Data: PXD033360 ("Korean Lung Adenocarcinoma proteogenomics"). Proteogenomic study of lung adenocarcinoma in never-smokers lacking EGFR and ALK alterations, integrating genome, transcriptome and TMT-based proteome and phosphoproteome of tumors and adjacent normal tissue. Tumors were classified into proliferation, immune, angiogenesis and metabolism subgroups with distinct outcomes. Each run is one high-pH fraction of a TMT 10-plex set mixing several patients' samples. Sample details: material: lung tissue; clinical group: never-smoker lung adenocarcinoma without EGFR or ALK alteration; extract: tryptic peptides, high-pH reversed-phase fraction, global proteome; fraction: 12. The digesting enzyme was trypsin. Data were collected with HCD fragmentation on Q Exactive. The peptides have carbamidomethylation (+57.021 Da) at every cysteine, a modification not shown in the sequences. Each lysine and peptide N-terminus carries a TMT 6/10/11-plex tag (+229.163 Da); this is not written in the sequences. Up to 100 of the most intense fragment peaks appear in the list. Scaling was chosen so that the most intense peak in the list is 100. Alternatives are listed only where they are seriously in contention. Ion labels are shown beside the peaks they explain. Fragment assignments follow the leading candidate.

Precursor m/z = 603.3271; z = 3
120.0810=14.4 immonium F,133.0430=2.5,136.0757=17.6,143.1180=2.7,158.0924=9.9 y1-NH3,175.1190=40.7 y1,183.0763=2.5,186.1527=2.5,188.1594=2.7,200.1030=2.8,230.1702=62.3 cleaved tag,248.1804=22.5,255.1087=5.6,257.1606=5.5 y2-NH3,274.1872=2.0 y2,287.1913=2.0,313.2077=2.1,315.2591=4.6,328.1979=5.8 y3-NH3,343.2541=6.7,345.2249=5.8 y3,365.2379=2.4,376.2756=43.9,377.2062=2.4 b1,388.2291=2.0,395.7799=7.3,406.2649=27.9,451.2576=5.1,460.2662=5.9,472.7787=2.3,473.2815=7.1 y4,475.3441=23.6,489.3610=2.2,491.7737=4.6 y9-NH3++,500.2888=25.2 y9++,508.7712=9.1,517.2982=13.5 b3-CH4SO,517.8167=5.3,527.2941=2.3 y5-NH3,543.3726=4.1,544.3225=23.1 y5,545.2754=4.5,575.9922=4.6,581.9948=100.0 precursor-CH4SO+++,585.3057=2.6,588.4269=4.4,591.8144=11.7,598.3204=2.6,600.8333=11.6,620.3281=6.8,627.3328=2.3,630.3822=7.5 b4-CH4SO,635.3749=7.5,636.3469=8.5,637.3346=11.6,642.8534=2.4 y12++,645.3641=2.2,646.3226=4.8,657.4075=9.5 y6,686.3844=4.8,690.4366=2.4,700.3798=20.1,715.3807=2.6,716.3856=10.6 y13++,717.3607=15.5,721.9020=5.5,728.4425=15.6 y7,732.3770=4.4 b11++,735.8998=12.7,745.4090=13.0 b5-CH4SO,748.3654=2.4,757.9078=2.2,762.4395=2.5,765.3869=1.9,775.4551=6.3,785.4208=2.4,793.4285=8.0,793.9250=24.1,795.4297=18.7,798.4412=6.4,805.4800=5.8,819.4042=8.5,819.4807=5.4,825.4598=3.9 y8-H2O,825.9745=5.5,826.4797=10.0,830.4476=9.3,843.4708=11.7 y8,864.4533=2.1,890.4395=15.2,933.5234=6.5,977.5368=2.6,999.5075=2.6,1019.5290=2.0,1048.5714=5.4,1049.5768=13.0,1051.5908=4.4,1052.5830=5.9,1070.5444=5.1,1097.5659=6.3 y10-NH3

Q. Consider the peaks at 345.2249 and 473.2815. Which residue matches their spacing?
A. The distance between the peaks is 128.0566, which fits the residue mass of glutamine (Q), 128.0586.

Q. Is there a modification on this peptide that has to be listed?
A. Yes. Modification list: oxidation on M1.

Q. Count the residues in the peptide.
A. 14 residues long.

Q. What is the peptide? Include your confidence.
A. M(ox)FGIDRDAIAQAVR
How sure: 0.99

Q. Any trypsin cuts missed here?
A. Uncut after R6; total 1.

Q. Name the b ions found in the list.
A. b1 and b11.

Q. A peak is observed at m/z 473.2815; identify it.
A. At m/z 473.2815: y4, corresponding to the last 4 residues (QAVR), charge 1+.

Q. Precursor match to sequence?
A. m/z calculated: 603.3277. Resulting error: -1.0 ppm.